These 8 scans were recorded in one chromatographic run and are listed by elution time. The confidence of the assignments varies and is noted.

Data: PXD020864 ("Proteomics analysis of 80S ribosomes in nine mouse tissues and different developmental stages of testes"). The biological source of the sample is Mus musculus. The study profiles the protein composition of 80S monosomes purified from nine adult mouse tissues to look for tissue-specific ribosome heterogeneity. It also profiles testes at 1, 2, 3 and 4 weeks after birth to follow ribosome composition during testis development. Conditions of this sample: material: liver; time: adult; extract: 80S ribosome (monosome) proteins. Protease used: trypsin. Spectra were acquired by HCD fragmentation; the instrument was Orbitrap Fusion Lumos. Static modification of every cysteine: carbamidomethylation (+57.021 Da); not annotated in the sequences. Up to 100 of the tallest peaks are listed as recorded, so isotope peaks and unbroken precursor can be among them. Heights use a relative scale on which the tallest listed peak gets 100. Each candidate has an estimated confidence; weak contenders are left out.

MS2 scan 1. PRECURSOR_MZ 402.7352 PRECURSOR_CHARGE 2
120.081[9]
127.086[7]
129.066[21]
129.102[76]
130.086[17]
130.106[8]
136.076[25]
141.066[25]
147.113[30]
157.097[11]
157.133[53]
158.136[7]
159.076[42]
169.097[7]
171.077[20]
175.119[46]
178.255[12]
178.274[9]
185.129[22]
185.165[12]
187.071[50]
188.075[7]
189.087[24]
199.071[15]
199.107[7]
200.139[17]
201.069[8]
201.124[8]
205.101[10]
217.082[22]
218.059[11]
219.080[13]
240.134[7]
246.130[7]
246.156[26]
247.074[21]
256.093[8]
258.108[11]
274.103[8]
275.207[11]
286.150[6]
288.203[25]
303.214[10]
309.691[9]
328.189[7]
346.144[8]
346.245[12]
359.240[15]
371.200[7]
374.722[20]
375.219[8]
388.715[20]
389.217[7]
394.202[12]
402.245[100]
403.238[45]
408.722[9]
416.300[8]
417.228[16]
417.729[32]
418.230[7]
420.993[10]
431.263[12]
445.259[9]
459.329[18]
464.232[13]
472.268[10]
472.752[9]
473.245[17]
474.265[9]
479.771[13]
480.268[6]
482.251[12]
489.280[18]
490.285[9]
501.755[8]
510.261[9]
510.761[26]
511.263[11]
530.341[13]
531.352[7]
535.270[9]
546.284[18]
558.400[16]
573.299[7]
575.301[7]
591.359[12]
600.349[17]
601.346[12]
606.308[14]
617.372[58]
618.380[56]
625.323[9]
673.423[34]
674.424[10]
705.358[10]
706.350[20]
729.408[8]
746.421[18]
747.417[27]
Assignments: y1 +K = 147.113 | y2 +K = 275.207 | y3 +A = 346.245 | y4 +L = 459.329 | y5 +V = 558.400 | y6 +D = 673.423 | b2 +MD = 247.074 | b3 +V = 346.144 | y1-H2O = 129.102 | y1-NH3 = 130.086 | a2 = 219.080 | y1-H2O iso1 = 130.106 | y6 iso1 = 674.424
Best candidate: MDVLAKK
How sure: 90%
Calculated monoisotopic mass: 803.4575 Da | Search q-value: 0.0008 | Residues whose order the peaks leave open: none

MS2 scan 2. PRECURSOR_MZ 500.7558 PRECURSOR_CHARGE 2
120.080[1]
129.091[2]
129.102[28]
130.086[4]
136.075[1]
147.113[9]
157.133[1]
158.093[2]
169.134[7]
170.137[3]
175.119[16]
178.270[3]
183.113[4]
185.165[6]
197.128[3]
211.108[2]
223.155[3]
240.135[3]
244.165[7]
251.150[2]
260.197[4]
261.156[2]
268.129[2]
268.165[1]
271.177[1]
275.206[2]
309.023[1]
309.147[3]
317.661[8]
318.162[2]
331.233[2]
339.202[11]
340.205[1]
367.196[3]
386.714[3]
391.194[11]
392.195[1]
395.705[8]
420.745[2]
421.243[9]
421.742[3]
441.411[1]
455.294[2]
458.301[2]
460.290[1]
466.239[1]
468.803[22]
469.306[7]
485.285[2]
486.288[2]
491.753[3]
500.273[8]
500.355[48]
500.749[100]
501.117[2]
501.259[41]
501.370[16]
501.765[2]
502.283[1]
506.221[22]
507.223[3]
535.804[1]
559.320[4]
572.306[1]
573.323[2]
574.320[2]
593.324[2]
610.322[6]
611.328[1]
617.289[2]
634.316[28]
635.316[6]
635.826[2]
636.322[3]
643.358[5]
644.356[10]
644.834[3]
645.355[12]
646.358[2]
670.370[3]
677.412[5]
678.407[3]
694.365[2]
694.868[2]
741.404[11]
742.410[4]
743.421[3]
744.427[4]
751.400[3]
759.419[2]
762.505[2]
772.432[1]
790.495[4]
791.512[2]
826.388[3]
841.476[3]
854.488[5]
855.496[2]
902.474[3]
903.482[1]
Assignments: y1 +R = 175.119 | y3 +TD = 391.194 | y4 +D = 506.221 | y5 +K = 634.316 | y5^2+ = 317.661 | y7^2+ +GV = 395.705 | b2 +[Gln->pyro-Glu]-QV = 211.108 | b3 +G = 268.129 | b4 +V = 367.196 | b6 +KD = 610.322 | b8 +TD = 826.388 | y1-NH3 = 158.093 | y5-NH3 = 617.289 | y5-NH3^2+ = 309.147 | a2 = 183.113 | a3 = 240.135 | a4 = 339.202 | parent-H2O^2+ = 491.753 | y5^2+ iso1 = 318.162 | a4 iso1 = 340.205 | y3 iso1 = 392.195 | y4 iso1 = 507.223 | b6 iso1 = 611.328 | y5 iso1 = 635.316 | y5 iso2 = 636.322
Best candidate: [Gln->pyro-Glu]-QVGVKDTDR
How sure: 99%
Calculated monoisotopic mass: 999.4985 Da | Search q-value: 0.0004 | Residues whose order the peaks leave open: Q1-V2, T7-D8

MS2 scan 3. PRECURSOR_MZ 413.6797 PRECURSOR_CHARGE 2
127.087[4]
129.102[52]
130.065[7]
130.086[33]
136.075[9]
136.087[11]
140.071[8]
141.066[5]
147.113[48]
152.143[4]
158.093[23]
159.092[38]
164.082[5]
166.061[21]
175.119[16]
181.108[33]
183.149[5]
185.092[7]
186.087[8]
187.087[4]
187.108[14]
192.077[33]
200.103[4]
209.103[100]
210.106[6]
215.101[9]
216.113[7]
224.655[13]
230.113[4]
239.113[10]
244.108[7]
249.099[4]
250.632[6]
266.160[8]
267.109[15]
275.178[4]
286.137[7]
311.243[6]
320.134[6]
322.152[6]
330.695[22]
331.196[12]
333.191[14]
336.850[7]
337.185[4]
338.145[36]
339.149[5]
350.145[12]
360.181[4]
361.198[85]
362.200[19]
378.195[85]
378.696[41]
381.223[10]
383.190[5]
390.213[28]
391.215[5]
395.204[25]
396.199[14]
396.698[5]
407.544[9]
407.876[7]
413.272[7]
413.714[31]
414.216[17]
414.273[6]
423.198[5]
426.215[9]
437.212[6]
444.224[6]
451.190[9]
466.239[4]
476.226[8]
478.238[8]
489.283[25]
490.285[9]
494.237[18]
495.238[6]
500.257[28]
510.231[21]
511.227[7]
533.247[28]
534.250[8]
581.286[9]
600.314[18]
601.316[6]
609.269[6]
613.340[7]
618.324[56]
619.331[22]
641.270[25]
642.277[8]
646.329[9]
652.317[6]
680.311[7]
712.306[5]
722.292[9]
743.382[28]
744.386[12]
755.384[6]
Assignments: y1 +R = 175.119 | y3 +GY = 395.204 | y4 +D = 510.231 | y5 +M = 641.270 | y6 +A = 712.306 | b2 +NA = 186.087 | a2 = 158.093 | imm Y = 136.075 | y5 iso1 = 642.277
Best candidate: NAMDGYR
How sure: 90%
Calculated monoisotopic mass: 825.3439 Da | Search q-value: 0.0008 | Residues whose order the peaks leave open: G5-Y6
Looks chimeric with: ETHKPLGDWR, 3+, precursor 413.55. Ions: y2 = 361.198 | y3 = 476.226 | y4 = 533.247 | y5 = 646.329 | y6 = 743.382

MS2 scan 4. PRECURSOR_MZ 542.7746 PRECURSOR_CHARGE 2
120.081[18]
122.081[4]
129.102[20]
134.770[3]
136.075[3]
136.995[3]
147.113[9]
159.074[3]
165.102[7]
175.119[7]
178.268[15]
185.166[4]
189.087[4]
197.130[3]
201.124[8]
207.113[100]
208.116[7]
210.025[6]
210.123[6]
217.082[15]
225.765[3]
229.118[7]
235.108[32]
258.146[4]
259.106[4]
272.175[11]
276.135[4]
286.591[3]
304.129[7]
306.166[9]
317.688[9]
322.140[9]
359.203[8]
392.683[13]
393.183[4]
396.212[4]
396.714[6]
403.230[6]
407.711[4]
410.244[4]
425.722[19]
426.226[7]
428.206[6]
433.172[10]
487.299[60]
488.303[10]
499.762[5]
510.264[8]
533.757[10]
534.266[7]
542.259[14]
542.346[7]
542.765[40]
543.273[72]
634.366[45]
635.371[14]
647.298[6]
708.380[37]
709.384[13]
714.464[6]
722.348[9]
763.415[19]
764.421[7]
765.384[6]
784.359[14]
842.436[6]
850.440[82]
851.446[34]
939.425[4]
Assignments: y1 +K = 147.113 | y4 +PSR = 487.299 | y5 +F = 634.366 | y5^2+ = 317.688 | y6 +E = 763.415 | y7 +S = 850.440 | y7^2+ = 425.722 | b2 +SF = 235.108 | b3 +S = 322.140 | y1-H2O = 129.102 | b3-H2O = 304.129 | b4-H2O = 433.172 | a2 = 207.113 | parent-NH3^2+ = 534.266 | int. SE-CO = 189.087 | int. SE = 217.082 | imm F = 120.081 | a2 iso1 = 208.116 | y7^2+ iso1 = 426.226 | y4 iso1 = 488.303 | y5 iso1 = 635.371 | y6 iso1 = 764.421 | y7 iso1 = 851.446
Best candidate: SFSEFPSRK
How sure: 99%
Calculated monoisotopic mass: 1083.5349 Da | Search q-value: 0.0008 | Residues whose order the peaks leave open: S1-F2, P6-R8

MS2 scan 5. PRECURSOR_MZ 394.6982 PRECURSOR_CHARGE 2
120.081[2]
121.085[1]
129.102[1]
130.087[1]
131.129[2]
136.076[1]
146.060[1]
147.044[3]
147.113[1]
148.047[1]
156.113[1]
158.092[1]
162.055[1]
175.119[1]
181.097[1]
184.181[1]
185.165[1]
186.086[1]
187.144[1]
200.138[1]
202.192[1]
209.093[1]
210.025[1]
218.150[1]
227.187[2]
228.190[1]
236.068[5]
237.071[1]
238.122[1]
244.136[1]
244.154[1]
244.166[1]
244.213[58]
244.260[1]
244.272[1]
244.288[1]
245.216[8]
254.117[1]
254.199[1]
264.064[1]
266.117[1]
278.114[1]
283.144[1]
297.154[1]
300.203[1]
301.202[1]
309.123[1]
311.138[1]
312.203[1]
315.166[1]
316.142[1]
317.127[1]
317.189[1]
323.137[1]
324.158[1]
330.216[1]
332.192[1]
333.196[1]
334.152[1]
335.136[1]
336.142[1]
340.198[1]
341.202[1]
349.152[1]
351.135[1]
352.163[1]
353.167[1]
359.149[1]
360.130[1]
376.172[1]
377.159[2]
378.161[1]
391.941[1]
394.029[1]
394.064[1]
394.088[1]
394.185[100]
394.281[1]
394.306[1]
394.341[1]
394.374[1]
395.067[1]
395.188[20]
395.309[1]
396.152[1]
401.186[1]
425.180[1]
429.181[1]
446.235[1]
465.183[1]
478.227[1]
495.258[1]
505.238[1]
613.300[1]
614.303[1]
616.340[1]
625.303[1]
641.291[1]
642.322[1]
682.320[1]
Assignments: y1 +R = 175.119 | y4 +GDV = 446.235 | y6 +GL = 616.340 | y1-NH3 = 158.092
Best candidate: DGGLGDVR
How sure: 60%
Other contenders: something else [40%]

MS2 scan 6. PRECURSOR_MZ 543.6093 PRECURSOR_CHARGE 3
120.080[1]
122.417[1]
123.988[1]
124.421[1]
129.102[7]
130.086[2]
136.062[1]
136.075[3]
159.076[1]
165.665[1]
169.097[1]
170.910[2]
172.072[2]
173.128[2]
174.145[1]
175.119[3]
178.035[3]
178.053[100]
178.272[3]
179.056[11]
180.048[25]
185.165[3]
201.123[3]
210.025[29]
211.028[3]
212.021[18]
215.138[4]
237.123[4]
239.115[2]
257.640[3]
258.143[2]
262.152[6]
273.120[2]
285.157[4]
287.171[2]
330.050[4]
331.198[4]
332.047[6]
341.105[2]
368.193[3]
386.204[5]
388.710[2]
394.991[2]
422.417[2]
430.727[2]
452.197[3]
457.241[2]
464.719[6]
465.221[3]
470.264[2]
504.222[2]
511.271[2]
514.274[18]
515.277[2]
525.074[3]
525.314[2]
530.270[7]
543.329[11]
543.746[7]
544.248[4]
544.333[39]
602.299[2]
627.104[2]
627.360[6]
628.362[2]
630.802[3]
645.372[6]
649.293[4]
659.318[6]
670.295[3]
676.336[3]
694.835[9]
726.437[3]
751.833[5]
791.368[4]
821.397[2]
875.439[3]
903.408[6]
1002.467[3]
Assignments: y1 +R = 175.119 | y4 +PNQ = 514.274 | y4^2+ = 257.640 | y5 +L = 627.360 | y6 +V = 726.437 | b8 = 903.408 | b8^2+ = 452.197 | b9 +V = 1002.467 | y4^2+ iso1 = 258.143 | y4 iso1 = 515.277 | y5 iso1 = 628.362
Best candidate: QRAGEMTEVLPNQR
How sure: 90%
Calculated monoisotopic mass: 1627.8100 Da | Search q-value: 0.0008 | Residues whose order the peaks leave open: Q1-E8, P11-Q13

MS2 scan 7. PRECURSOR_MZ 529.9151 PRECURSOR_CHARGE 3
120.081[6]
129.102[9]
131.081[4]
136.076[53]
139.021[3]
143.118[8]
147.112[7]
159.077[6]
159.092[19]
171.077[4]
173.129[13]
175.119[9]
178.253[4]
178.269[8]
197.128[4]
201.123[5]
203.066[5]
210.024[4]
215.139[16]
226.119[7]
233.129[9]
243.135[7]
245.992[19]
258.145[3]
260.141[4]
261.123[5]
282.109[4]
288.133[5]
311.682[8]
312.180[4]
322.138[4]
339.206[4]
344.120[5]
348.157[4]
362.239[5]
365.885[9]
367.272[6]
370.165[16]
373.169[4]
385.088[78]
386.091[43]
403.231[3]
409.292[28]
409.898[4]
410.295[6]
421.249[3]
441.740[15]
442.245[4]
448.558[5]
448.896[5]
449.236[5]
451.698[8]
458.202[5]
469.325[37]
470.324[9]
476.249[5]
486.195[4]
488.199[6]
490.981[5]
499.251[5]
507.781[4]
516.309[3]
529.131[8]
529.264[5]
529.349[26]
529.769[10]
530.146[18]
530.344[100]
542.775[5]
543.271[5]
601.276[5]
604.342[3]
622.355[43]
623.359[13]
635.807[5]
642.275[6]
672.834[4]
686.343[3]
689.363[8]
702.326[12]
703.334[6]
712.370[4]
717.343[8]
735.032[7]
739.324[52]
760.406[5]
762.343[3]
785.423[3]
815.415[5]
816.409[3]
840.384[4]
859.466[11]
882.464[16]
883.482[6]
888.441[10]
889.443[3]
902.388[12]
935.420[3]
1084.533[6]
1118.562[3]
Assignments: y1 +K = 147.112 | y3 +SK = 362.239 | y5 +PY = 622.355 | y5^2+ = 311.682 | y6 +Y = 785.423 | y7 +P = 882.464 | y7^2+ = 441.740 | y8^2+ +D = 499.251 | y9 +S = 1084.533 | y9^2+ = 542.775 | y10^2+ +W = 635.807 | y11^2+ +T = 686.343 | y1-H2O = 129.102 | y5-H2O = 604.342 | b4-H2O = 486.195 | int. PYS = 348.157 | int. PYSK = 476.249 | imm Y = 136.076 | imm W = 159.092 | y7^2+ iso1 = 442.245 | y9^2+ iso1 = 543.271 | y5 iso1 = 623.359
Best candidate: ESTWSDPYPYSKK
How sure: 99%
Calculated monoisotopic mass: 1586.7253 Da | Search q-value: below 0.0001 | Residues whose order the peaks leave open: E1-S2, P9-Y10, S11-K12

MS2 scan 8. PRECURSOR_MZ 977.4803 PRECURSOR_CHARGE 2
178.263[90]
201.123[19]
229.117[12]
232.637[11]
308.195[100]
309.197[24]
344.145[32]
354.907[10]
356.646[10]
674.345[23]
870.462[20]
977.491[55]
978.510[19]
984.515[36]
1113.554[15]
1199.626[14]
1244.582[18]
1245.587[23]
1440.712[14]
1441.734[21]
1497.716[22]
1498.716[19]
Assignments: y7 = 674.345 | y9 +PV = 870.462 | y11 +GG = 984.515 | y12 +E = 1113.554 | y13 +M = 1244.582 | y15 +PV = 1440.712 | y16 +G = 1497.716 | b2 +DI = 229.117 | b3 +D = 344.145 | a2 = 201.123 | y13 iso1 = 1245.587 | y16 iso1 = 1498.716
Best candidate: DIDLGPVMEGGPVGAGDVQK
How sure: 90%
Calculated monoisotopic mass: 1952.9513 Da | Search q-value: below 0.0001 | Residues whose order the peaks leave open: D1-I2, P6-V7, P12-V13, G14-K20